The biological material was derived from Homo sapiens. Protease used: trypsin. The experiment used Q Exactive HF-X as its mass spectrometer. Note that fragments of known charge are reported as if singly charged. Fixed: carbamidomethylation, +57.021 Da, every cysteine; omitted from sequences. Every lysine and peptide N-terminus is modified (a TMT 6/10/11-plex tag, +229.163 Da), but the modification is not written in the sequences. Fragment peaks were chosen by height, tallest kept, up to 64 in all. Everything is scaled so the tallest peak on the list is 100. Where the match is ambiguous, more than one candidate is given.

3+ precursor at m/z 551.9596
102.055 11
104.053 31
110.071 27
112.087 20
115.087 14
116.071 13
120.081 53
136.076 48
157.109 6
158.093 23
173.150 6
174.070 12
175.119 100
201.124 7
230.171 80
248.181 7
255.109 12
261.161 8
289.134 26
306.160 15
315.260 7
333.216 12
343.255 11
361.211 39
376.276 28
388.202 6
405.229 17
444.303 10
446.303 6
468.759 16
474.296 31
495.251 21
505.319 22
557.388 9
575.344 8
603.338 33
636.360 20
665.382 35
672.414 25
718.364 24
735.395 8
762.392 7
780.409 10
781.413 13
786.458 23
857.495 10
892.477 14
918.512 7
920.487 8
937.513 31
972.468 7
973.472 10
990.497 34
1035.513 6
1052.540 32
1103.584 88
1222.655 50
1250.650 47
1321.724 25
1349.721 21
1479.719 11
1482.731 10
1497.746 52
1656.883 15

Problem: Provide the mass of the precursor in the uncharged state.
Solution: Applying (m/z − 1.00728) × 3 yields 1652.857 Da.

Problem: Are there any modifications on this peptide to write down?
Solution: None.

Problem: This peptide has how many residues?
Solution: 11 residues.

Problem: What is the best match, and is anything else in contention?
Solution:
#1 MLEDRDLFVMR: 0.99

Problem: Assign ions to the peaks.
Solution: imm(E) at 102.055, imm(M) at 104.053, imm(R-17) at 112.087, imm(F) at 120.081, y1-18 at 157.109, y1-17 at 158.093, y1 at 175.119, intact tag at 230.171, y2-17 at 289.134, y2 at 306.160, a1 at 333.216, b1 at 361.211, y3-17 at 388.202, y3 at 405.229, a2 at 446.303, y7^2 at 468.759, b2 at 474.296, b6^2 at 495.251, a3 at 575.344, b3 at 603.338, y5 at 665.382, b4 at 718.364, y6-18 at 762.392, y6 at 780.409, b6-17 at 972.468

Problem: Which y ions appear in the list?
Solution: y1, y2, y3, y5, y6 and y7.